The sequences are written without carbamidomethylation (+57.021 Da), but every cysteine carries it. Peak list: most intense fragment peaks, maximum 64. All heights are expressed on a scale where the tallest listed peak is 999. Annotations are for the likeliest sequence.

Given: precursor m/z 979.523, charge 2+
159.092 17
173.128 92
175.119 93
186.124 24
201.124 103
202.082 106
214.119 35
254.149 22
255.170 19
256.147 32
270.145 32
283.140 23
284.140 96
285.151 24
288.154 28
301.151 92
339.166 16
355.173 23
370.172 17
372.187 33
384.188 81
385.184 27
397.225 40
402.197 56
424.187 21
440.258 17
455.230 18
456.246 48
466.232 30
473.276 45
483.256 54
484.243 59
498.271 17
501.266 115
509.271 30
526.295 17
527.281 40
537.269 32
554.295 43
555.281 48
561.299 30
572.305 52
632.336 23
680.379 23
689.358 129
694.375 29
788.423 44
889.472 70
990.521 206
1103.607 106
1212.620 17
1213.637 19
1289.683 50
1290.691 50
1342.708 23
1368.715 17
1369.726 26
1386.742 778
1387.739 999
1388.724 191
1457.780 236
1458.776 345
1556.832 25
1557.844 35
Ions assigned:
159.092	immonium W
173.128	a2
175.119	y1
186.124	int. NV-28
201.124	b2
202.082	int. SN
214.119	int. NV
270.145	b3-18
283.140	int. SNV-18
284.140	int. PW
288.154	b3
301.151	int. SNV
355.173	int. APW
372.187	int. SNVA
384.188	b4-18
397.225	int. PWI
402.197	b4
483.256	b5-18
484.243	b5-17
498.271	int. PWIT
501.266	b5
554.295	b6-18
555.281	b6-17
561.299	y5
572.305	b6
632.336	y6
689.358	y7
788.423	y8
889.472	y9
990.521	y10
1103.607	y11
1289.683	y12
1290.691	y12 M+1
1368.715	y13-18
1369.726	y13-18 M+1
1386.742	y13
1387.739	y13 M+1
1457.780	y14
1458.776	y14 M+1
1556.832	y15
1557.844	y15 M+1
Best hit: SLSNVAPWITTVGAGTLDR
Estimated confidence: 95%
Theoretical neutral mass: 1957.0269 Da
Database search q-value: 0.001
Precursor neutral mass: 1957.031 Da
Cleavage: one end was not made by the enzyme

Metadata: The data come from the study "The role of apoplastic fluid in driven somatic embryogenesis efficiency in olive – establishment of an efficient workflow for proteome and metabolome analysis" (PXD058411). organism=Olea europaea subsp. europaea. Recorded for this sample: strain: cultivar Galega vulgar, embryogenic line; material: conditioned culture medium (secretome). Digestion protease: trypsin. The spectra were recorded on Orbitrap Exploris 240.